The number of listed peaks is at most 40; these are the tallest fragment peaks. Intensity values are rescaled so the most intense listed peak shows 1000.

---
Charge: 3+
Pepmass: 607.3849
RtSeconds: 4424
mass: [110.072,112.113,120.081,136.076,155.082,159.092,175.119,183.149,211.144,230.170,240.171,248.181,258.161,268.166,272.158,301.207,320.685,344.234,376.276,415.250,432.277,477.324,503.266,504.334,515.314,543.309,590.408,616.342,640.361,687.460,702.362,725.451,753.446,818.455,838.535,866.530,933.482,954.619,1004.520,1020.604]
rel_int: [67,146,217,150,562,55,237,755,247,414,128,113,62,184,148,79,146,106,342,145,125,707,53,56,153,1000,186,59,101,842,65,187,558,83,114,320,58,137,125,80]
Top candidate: [+229.1629]-ANQPLLPGLPITK[+229.1629]
Reliability: 99%
Precursor mass error: -0.5 ppm; Intensity explained: 78%; Bond coverage: 11 of 12; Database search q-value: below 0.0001; From protein: DUF2839 domain-containing protein (Synpcc7942_0658, Q31QH9); Location: 16-28; Protein's organism: Synechococcus elongatus
Fragment matches: 543.309 [b3] | 687.460 [y4] | 183.149 [PL-CO internal] | 477.324 [y2] | 155.082 [PG internal] | 753.446 [b5] | 230.170 [intact tag] | 376.276 [y1] | 866.530 [b6] | 211.144 [PL internal] | 725.451 [a5] | 590.408 [y3] | 268.166 [LPG internal] | 515.314 [a3] | 415.250 [b2] | 954.619 [y7] | 838.535 [a6] | 344.234 [y4 2+] | 640.361 [b4] | 1020.604 [b8] | 301.207 [b1]

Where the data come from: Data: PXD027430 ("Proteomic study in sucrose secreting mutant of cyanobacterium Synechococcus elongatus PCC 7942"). organism=Synechococcus elongatus PCC 7942 = FACHB-805. Sample conditions: strain: PCC 7942. Digestion enzyme: trypsin. MS/MS acquired on Q Exactive HF.